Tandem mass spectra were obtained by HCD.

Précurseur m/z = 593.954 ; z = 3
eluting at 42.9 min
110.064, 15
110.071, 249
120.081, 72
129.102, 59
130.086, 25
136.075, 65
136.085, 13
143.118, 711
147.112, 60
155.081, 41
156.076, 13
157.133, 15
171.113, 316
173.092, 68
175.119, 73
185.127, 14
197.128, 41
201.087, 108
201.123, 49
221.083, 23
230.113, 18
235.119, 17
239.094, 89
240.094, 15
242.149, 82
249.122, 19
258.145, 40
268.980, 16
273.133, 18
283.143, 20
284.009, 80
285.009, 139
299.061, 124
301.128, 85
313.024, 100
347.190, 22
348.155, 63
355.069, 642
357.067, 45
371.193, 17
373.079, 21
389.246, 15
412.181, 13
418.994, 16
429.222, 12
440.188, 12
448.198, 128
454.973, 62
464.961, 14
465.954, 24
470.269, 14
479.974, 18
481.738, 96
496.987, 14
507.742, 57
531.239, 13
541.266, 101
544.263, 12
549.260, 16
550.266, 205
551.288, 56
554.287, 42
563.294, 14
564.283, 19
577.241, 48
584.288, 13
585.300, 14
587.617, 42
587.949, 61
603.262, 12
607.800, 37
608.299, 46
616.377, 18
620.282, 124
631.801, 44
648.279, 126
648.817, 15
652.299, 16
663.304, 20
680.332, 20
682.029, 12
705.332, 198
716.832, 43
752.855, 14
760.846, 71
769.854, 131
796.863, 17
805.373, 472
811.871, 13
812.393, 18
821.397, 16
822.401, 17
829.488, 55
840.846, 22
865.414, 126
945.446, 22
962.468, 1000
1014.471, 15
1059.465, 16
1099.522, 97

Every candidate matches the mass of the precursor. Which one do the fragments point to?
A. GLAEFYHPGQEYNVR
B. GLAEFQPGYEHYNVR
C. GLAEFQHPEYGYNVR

Choice A (GLAEFYHPGQEYNVR). Per candidate, the matched b and y ions number 15 for A, 9 for B and 9 for C.

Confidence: 0.99
Ions assigned:
175.119	y1
551.288	y4
680.332	y5
865.414	y7
962.468	y8
481.738	y8^2+
1099.522	y9
550.266	y9^2+
631.801	y10^2+
705.332	y11^2+
769.854	y12^2+
805.373	y13^2+
171.113	b2
242.149	b3
371.193	b4
945.446	y8-NH3
541.266	y9-H2O^2+
760.846	y12-H2O^2+
796.863	y13-NH3^2+
143.118	a2
587.949	p-H2O^3+
155.081	internal-PG
157.133	internal-LA-CO
173.092	internal-AE-CO
185.127	internal-LA
201.087	internal-AE
235.119	internal-HP
273.133	internal-YH-CO
301.128	internal-YH
348.155	internal-AEF
412.181	internal-PGQE
448.198	internal-FYH
577.241	internal-EFYH
110.071	immonium H
120.081	immonium F
136.075	immonium Y